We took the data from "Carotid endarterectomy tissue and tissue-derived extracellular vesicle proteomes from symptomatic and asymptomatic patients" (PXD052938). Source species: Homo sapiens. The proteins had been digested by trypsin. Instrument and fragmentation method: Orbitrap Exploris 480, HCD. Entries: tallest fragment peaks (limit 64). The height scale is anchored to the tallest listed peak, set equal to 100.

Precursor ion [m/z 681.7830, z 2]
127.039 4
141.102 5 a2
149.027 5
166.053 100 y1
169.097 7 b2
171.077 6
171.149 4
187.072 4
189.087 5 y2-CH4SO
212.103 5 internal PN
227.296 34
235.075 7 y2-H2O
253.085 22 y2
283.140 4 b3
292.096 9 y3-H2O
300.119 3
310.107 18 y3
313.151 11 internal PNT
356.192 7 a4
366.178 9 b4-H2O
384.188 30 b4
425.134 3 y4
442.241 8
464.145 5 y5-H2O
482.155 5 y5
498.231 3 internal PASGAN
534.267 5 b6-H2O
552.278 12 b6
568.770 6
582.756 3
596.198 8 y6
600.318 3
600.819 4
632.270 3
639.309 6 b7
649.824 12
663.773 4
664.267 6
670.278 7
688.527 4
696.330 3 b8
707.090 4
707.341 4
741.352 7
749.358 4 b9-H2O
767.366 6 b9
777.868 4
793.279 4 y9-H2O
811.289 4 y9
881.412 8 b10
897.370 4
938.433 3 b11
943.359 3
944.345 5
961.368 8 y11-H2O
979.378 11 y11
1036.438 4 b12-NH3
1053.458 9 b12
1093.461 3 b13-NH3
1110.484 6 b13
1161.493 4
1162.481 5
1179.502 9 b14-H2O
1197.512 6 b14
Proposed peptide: APNTPASGANGDGSM[Oxidation]
Conf.: secure, 99%
Mods: oxidation on M15; Formula: C52H83N17O24S; Monoisotopic mass: 1361.5518 Da; Mass error: -0.2 ppm; Bonds covered: 12 of 14; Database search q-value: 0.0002; Taxon: Achromobacter lyticus; Neutral mass: 1361.551 Da; Termini: one end was not made by the enzyme; Order not fixed by the main ion series: A1-P2, P5-A6